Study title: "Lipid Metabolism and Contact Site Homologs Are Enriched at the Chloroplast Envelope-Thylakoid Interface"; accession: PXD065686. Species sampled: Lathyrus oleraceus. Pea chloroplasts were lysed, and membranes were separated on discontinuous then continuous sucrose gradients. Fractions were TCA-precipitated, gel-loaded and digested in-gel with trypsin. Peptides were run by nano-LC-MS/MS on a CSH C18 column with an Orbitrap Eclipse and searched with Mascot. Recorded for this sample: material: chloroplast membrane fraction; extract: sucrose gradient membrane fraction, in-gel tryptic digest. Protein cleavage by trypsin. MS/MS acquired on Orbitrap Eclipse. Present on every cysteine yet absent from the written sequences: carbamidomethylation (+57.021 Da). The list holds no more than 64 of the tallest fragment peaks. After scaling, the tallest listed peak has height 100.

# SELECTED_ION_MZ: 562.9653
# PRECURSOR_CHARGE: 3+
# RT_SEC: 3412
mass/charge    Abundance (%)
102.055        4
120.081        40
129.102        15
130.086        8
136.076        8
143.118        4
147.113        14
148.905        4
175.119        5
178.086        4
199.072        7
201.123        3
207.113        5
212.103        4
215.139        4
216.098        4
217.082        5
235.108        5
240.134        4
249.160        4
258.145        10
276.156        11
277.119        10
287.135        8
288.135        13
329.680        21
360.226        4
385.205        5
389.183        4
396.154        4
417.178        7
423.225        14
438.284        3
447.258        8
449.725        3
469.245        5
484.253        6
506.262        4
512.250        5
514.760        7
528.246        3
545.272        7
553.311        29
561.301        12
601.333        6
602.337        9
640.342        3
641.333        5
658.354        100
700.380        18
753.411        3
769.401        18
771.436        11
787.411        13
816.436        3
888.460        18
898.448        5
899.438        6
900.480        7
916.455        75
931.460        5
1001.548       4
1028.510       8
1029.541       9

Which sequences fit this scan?
- RPIADFSELPNSGGVK (0.99)

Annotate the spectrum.
102.055	immonium E
120.081	immonium F
129.102	y1-H2O
130.086	y1-NH3
147.113	y1
175.119	b3-H2O²⁺
199.072	internal SE-H2O
207.113	internal FS-CO
212.103	internal PN
217.082	internal SE
235.108	internal FS
329.680	y7²⁺
360.226	y4
385.205	b7-H2O²⁺
438.284	b4
447.258	y5
449.725	b8-H2O²⁺
512.250	internal PNSGGV
553.311	b5
561.301	y6
640.342	y7-H2O
641.333	y7-NH3
658.354	y7
700.380	b6
769.401	b7-H2O
771.436	y8
787.411	b7
888.460	a8
898.448	b8-H2O
900.480	y9
916.455	b8
1001.548	a9
1029.541	b9